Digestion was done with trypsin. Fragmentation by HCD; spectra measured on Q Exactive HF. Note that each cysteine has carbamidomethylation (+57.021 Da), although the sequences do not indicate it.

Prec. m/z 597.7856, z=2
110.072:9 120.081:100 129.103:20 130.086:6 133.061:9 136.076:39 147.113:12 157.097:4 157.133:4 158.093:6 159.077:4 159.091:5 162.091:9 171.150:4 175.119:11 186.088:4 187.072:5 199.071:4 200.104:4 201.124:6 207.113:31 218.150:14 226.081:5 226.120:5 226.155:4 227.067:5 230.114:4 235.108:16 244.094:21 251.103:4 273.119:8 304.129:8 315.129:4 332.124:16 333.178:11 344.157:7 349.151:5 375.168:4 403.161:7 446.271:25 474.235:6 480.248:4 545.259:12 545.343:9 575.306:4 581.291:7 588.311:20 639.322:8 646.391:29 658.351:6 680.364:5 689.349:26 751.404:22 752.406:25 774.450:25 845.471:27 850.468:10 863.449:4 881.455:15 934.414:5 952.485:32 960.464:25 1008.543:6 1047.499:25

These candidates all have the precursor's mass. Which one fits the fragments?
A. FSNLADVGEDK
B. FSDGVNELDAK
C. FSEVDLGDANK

It's B: FSDGVNELDAK.

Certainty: confident, 99%
What each peak is:
imm(F) 120.081
y1-H2O 129.103
y1-NH3 130.086
y1 147.113
y2-NH3 201.124
a2 207.113
y2 218.150
b2 235.108
b3-H2O 332.124
y3 333.178
y5 575.306
y6 689.349
y9 960.464
y10 1047.499
Further peaks fit a co-eluting peptide: QGYAQTVSLAR (2+), giving y1 175.119, b2 186.088, b3 349.151, y4 446.271, y5 545.343, y6 646.391, y7 774.450